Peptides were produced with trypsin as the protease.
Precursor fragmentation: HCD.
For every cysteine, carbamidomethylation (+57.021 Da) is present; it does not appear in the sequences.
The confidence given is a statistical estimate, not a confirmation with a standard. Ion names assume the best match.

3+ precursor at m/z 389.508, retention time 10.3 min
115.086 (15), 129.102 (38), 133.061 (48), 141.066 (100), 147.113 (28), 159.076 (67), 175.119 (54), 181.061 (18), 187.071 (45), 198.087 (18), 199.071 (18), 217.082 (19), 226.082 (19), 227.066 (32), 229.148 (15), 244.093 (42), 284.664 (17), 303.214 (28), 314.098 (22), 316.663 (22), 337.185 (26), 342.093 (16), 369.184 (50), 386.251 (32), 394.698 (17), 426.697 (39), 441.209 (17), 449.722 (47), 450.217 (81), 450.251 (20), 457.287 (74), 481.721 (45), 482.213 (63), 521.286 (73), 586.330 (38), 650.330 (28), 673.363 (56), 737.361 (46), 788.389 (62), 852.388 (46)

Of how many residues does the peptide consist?
10 amino acid residues.

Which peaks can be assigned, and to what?
ion	m/z
a2	159.076
y1	175.119
b2	187.071
int(SE-H2O)	199.071
int(SE)	217.082
int(DQ)	244.093
y2	303.214
y5-H2O++	316.663
y6-CH4SO++	337.185
y6++	369.184
y3-CH4SO	386.251
y7-CH4SO++	394.698
y7++	426.697
y3	450.251
y4-CH4SO	457.287
y8-H2O++	481.721
y8-NH3++	482.213
y4	521.286
y5-CH4SO	586.330
y5	650.330
y6-CH4SO	673.363
y6	737.361
y7-CH4SO	788.389
y7	852.388

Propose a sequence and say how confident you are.
ADQDSEAM(ox)KR
Conf.: high
Next best: none in contention